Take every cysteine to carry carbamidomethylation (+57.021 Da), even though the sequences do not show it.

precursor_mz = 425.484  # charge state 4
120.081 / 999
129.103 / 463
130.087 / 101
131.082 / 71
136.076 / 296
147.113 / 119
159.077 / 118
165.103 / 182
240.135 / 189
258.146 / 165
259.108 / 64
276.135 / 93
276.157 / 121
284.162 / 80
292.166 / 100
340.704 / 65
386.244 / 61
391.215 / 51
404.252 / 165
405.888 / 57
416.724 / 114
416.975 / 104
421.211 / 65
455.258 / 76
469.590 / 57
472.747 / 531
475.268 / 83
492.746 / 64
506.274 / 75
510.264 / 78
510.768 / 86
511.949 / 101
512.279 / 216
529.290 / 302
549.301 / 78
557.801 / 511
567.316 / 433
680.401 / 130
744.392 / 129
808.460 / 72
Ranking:
* FQKEKETGALYKEK (0.99)
Modifications: none | Calculated mass: 1697.8988 Da | Measured neutral mass: 1697.907 Da
Peak labels: 120.081 imm(F), 129.103 y1-H2O, 130.087 y1-NH3, 131.082 int TG-CO, 136.076 imm(Y), 147.113 y1, 159.077 int TG, 258.146 y2-H2O, 259.108 b2-NH3, 276.135 b2, 276.157 y2, 284.162 y4 2+, 292.166 int YK, 340.704 y5 2+, 386.244 y3-H2O, 404.252 y3, 421.211 int YKE, 455.258 y8 2+, 475.268 y12 3+, 510.264 b9 2+, 510.768 b9 2+ M+1, 549.301 y4-H2O, 557.801 b10-H2O 2+, 567.316 y4, 680.401 y5, 808.460 y7

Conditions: The sample originates from Homo sapiens. Proteins were subjected to digestion with trypsin. Peptide fragmentation: HCD.